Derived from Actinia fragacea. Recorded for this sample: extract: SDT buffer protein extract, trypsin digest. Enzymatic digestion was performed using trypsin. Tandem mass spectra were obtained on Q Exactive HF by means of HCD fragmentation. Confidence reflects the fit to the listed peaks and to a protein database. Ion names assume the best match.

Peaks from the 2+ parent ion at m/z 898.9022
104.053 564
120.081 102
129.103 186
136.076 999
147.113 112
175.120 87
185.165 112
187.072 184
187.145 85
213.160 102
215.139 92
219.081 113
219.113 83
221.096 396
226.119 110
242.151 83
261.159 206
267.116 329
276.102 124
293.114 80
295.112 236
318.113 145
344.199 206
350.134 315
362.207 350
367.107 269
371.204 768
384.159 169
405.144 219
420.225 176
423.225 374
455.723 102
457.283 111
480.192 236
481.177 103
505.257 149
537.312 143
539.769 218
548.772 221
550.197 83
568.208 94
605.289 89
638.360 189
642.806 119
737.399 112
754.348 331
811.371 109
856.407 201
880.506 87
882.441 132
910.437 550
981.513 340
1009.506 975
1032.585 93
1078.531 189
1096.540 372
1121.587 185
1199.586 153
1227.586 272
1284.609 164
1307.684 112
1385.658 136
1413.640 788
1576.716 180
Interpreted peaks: 104.053 = immonium M, 136.076 = immonium Y, 187.072 = internal GE, 219.081 = internal SM, 221.096 = y2, 267.116 = internal YM-CO, 276.102 = internal SMG, 293.114 = internal EY, 295.112 = internal YM, 318.113 = internal MGE, 350.134 = internal GEY, 371.204 = b3, 384.159 = y3, 405.144 = internal SMGE, 455.723 = b9(2+), 481.177 = internal MGEY, 505.257 = b10(2+), 539.769 = b11-H2O(2+), 548.772 = b11(2+), 605.289 = b12-H2O(2+), 642.806 = b13(2+), 754.348 = b7, 811.371 = b8, 882.441 = a9, 910.437 = b9, 981.513 = a10, 1009.506 = b10, 1078.531 = b11-H2O, 1096.540 = b11, 1199.586 = a12, 1227.586 = b12, 1284.609 = b13, 1385.658 = a14, 1413.640 = b14, 1576.716 = b15
Proposed sequence: RVDPNGDGVVSMGEYMA
Certainty: 99%
Competing matches: none
Monoisotopic mass: 1795.7869 Da
Precursor error: +1.6 ppm
Bonds covered: 10 of 16
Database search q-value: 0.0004
Peptide ends: one end was not made by the enzyme
Order not shown by the fragments: R1-D3, P4-D7, M16-A17